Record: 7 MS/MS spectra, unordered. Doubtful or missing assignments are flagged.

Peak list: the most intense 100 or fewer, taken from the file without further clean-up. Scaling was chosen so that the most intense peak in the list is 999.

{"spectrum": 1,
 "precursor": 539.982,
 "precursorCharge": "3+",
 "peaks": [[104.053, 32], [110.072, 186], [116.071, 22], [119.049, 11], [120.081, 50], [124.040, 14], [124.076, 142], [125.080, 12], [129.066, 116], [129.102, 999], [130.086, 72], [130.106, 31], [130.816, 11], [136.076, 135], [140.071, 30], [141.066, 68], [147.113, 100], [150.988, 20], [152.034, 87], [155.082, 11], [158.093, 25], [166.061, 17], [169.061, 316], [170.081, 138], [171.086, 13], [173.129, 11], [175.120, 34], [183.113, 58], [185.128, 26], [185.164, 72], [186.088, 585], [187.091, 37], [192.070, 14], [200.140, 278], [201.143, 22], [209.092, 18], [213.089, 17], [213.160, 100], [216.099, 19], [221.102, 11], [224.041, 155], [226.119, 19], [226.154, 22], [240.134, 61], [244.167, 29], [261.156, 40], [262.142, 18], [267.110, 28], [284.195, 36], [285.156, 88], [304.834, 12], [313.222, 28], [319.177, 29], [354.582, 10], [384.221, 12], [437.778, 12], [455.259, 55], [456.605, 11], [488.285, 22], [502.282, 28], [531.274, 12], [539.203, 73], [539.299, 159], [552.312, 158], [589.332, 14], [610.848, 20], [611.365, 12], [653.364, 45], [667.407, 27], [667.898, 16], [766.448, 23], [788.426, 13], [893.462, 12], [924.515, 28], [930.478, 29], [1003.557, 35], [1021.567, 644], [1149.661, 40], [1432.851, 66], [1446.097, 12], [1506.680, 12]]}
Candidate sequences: no reliable match
Observed mass: 1616.924 Da

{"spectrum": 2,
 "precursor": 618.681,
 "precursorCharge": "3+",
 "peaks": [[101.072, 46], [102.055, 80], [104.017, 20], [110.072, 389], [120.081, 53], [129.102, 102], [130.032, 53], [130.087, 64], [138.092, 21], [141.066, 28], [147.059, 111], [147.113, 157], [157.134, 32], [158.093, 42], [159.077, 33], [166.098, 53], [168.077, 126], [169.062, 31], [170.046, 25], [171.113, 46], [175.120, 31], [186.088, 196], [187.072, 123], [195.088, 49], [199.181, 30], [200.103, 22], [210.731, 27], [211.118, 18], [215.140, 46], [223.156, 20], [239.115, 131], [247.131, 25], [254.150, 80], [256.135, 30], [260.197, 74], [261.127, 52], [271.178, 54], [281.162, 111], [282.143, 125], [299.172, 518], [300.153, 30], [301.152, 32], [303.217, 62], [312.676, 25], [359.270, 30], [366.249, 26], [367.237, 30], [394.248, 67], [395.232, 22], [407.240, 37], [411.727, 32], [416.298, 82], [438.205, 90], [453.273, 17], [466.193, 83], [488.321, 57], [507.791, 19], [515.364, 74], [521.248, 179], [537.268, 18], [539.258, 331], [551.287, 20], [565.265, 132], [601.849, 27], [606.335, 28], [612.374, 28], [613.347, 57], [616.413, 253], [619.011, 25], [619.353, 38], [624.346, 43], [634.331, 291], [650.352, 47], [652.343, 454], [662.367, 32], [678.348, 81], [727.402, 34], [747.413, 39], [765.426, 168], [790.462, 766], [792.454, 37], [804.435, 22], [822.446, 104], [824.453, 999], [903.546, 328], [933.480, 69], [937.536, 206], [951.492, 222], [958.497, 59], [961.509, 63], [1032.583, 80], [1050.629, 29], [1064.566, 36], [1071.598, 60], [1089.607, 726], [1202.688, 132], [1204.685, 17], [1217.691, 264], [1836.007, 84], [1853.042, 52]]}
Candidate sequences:
  HTAQTLIGEIC[+71.0371]TVLRK (90%)
Protein's organism: Bacillus subtilis | Observed mass: 1853.021 Da
Peak annotations: 101.072 immonium Q; 102.055 immonium E; 110.072 immonium H; 129.102 y1-H2O; 130.087 y1-NH3; 147.113 y1; 159.077 int(GE-CO); 169.062 int(GE-H2O); 171.113 int(IG); 187.072 int(GE); 200.103 int(AQ); 211.118 a2; 215.140 int(TL); 239.115 b2; 261.127 b5-H2O++; 282.143 int(IGE-H2O); 300.153 int(IGE); 301.152 int(TAQ); 303.217 y2; 411.727 b8++; 416.298 y3; 438.205 b4; 507.791 y8-H2O++; 515.364 y4; 521.248 b5-H2O; 539.258 b5; 601.849 y10++; 616.413 y5; 624.346 a6; 634.331 b6-H2O; 652.343 b6; 747.413 b7-H2O; 765.426 b7; 790.462 y6; 804.435 b8-H2O; 822.446 b8; 903.546 y7; 933.480 b9-H2O; 951.492 b9; 1032.583 y8; 1064.566 b10; 1071.598 y9-H2O; 1089.607 y9; 1202.688 y10

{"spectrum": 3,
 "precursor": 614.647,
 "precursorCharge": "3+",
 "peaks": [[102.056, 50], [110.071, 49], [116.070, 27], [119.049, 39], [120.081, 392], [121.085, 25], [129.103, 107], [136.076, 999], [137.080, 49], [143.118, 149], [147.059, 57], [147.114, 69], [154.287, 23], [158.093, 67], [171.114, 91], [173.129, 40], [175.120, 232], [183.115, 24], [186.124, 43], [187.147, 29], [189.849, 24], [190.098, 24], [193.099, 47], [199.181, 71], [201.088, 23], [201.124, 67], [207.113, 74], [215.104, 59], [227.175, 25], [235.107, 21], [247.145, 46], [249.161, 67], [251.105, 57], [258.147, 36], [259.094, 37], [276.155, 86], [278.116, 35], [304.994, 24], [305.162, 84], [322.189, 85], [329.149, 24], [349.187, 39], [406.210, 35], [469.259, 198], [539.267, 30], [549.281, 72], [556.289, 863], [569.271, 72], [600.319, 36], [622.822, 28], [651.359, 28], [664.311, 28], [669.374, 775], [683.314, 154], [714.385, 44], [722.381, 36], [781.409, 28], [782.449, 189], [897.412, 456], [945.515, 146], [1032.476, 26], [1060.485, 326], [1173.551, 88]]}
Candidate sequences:
  KGYGYNVDYLLSFFR (99%)
Modified residues: none | Chemical formula: C89H124N20O23 | Cleavages seen: 12 of 14 | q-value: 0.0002 | Protein's organism: Bacillus subtilis | Observed mass: 1840.919 Da
Peak annotations: 120.081 immonium F; 121.085 immonium F isotope; 136.076 immonium Y; 137.080 immonium Y isotope; 158.093 y1-NH3; 173.129 int(LS-CO); 175.120 y1; 183.115 int(LS-H2O); 186.124 b2; 199.181 int(LL-CO); 201.124 int(LS); 207.113 int(SF-CO); 215.104 int(VD); 227.175 int(LL); 235.107 int(SF); 278.116 int(YN); 305.162 y2-NH3; 322.189 y2; 329.149 int(NVD); 349.187 b3; 406.210 b4; 469.259 y3; 539.267 y4-NH3; 556.289 y4; 569.271 b5; 651.359 y5-H2O; 669.374 y5; 683.314 b6; 782.449 y6; 897.412 b8; 945.515 y7; 1032.476 a9; 1060.485 b9; 1173.551 b10

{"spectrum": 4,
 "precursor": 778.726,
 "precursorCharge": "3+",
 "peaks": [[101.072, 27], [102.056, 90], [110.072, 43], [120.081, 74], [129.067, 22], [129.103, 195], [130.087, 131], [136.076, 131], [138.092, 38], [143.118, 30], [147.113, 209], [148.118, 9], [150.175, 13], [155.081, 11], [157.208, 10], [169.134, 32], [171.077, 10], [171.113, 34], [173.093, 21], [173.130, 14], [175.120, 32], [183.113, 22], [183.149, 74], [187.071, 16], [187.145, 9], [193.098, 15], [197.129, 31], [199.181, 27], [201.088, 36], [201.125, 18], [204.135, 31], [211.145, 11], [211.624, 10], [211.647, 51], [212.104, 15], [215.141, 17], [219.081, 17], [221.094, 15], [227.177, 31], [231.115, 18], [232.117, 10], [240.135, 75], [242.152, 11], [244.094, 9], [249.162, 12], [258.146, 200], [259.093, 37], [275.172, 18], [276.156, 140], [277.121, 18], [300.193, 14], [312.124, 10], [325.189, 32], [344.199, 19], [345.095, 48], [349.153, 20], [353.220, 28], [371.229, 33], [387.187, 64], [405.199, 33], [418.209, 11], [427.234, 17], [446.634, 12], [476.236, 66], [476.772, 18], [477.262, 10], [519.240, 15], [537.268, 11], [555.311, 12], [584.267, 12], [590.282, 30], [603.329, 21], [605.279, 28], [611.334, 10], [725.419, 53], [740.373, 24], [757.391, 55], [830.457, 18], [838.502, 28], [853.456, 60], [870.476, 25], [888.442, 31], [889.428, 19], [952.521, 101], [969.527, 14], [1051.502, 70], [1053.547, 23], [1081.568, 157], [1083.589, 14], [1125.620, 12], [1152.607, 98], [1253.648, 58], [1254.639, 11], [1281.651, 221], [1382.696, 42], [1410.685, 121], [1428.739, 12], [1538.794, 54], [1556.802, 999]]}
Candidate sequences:
  FTLPVQSGDQPIYGQLADEQK (90%)
Modified residues: none | Chemical formula: C104H160N26O35 | Cleavages seen: 7 of 20 | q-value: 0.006 | Protein's organism: Bacillus subtilis | Observed mass: 2333.156 Da
Peak annotations: 101.072 immonium Q; 102.056 immonium E; 120.081 immonium F; 129.103 y1-H2O; 130.087 y1-NH3; 136.076 immonium Y; 138.092 y2++; 147.113 y1; 148.118 y1 isotope; 231.115 b2-H2O; 258.146 y2-NH3; 275.172 y2; 325.189 int(PVQ); 344.199 b3-H2O; 349.153 int(YGQ); 387.187 y3-NH3; 519.240 y4; 584.267 int(PVQSGD); 590.282 y5; 830.457 b8; 888.442 y8; 1051.502 y9; 1428.739 b13-H2O

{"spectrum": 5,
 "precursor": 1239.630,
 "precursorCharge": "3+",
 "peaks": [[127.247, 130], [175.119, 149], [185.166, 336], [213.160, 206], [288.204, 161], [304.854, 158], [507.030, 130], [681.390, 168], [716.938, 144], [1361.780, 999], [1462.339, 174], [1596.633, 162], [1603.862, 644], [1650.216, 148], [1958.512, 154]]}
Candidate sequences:
  LVADDC[+71.0371]VEIRQEDQDTLVGNAPELIEHLLEIR (60%)
  something unlisted (40%)
Observed mass: 3715.868 Da
Peak annotations: 175.119 y1; 185.166 a2; 213.160 b2; 288.204 y2; 681.390 y11++; 1361.780 y11; 1603.862 y14

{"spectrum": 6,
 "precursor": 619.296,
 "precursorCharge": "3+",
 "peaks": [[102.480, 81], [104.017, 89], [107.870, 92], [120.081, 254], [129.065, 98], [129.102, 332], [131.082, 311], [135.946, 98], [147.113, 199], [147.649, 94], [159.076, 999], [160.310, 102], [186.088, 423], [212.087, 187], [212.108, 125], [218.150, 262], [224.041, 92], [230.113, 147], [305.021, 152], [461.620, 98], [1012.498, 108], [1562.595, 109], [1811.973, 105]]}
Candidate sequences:
  TGAGAFM(ox)KTEEDAAELAK (60%)
  something unlisted (40%)
Observed mass: 1854.866 Da
Peak annotations: 120.081 immonium F; 129.065 int(GA); 129.102 y1-H2O; 131.082 a2; 147.113 y1; 159.076 b2; 186.088 int(GAG); 218.150 y2; 230.113 b3

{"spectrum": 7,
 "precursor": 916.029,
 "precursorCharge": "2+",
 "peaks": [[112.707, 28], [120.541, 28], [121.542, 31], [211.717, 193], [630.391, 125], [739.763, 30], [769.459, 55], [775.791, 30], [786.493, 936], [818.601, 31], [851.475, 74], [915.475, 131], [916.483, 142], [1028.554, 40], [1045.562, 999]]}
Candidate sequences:
  DIEVLQPLHIRDRVK (60%)
  something unlisted (40%)
Observed mass: 1830.043 Da
Peak annotations: 769.459 y6-NH3; 786.493 y6; 1028.554 b9-NH3; 1045.562 b9

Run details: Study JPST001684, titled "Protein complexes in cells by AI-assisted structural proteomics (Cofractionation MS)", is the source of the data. Taxon: Bacillus subtilis subsp. subtilis str. 168. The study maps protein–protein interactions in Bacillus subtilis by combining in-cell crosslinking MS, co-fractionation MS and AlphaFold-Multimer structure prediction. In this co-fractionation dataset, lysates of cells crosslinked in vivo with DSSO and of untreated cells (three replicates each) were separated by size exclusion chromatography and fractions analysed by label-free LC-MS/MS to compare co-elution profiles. Protease for the digest: trypsin. Measured on Q Exactive.